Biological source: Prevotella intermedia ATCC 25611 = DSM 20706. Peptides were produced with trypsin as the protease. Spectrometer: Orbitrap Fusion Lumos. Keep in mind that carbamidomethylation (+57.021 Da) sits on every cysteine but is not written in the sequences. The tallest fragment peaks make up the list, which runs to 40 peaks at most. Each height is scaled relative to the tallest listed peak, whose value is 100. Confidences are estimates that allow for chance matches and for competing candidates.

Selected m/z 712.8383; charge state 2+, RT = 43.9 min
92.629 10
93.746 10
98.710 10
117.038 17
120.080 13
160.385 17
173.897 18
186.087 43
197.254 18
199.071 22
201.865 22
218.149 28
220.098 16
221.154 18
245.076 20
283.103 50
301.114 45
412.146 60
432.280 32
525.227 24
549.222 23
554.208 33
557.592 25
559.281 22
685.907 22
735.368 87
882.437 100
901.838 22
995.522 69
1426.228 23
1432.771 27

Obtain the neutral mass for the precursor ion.
Evaluating 2 × (m/z − 1.00728) gives 1423.662 Da.

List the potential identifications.
EDGQLFDGMTIAK
Confidence: firm, 99%
Could also be: n/a

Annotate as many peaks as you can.
ion	m/z
y2	218.149
y4	432.280
y7	735.368
y8	882.437
y9	995.522
b2	245.076
b4-H2O	412.146
b5-H2O	525.227
int(GQ)	186.087
int(DGQ)	301.114
imm(F)	120.080

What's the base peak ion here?
What appears at m/z 882.437 is y8, namely the last 8 residues (FDGMTIAK), charge 1+.

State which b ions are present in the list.
b2.

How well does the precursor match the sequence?
Using the theoretical m/z of 712.8399, one obtains an error of -2.3 ppm.